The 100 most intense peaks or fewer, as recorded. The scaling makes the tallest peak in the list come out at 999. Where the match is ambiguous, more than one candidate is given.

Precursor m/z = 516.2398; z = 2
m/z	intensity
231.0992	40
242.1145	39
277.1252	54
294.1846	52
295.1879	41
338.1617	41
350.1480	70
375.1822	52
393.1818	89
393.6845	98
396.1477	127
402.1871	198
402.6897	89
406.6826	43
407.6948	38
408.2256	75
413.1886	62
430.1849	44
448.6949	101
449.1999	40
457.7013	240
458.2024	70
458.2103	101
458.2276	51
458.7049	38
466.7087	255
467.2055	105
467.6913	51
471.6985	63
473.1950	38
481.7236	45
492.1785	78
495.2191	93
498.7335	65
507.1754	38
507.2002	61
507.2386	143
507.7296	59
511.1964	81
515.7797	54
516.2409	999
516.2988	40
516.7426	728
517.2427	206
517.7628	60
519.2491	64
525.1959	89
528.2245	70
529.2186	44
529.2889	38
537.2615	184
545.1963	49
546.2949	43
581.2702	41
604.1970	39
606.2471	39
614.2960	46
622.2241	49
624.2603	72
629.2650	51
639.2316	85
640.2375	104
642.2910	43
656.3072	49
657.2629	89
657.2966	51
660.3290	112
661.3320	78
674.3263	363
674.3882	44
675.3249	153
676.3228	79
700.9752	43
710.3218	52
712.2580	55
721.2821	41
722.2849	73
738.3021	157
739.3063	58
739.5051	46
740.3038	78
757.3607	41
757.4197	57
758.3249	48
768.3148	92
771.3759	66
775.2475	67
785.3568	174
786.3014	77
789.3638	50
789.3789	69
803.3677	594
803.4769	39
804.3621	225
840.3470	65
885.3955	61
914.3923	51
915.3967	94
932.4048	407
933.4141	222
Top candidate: VEEHENFK
Estimated probability: 99%
Calculated monoisotopic mass: 1030.4720 Da
Precursor mass error: -6.7 ppm
Matched intensity: 61%
Cleavages seen: 6 of 7
Precursor neutral mass: 1030.465 Da
Explained peaks: 294.1846 [y(2)], 393.1818 [y(6)-H2O++], 396.1477 [int(EEH)], 402.1871 [y(6)++], 402.6897 [y(6)++ isotope], 408.2256 [y(3)], 457.7013 [y(7)-H2O++], 458.2024 [y(7)-H2O++ isotope], 458.7049 [y(7)-H2O++ 2nd isotope], 466.7087 [y(7)++], 495.2191 [b(4)], 507.2386 [precursor-H2O++], 507.7296 [precursor-NH3++], 516.2409 [precursor++], 516.7426 [precursor++ isotope], 517.2427 [precursor++ 2nd isotope], 519.2491 [y(4)-H2O], 525.1959 [int(EEHE)], 537.2615 [y(4)], 606.2471 [b(5)-H2O], 624.2603 [b(5)], 656.3072 [y(5)-H2O], 657.2966 [y(5)-NH3], 674.3263 [y(5)], 675.3249 [y(5) isotope], 676.3228 [y(5) 2nd isotope], 721.2821 [b(6)-NH3], 738.3021 [b(6)], 739.3063 [b(6) isotope], 785.3568 [y(6)-H2O], 803.3677 [y(6)], 914.3923 [y(7)-H2O], 915.3967 [y(7)-NH3], 932.4048 [y(7)], 933.4141 [y(7) isotope]

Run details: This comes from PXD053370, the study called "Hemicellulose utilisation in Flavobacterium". Species of origin: Flavobacterium sp. F52. Recorded for this sample: strain: DSM2064 (UW101); material: whole cells; medium: minimal A medium with xyloglucan. The peptides come from proteins digested with trypsin. Mass spectrometer used: Orbitrap Fusion.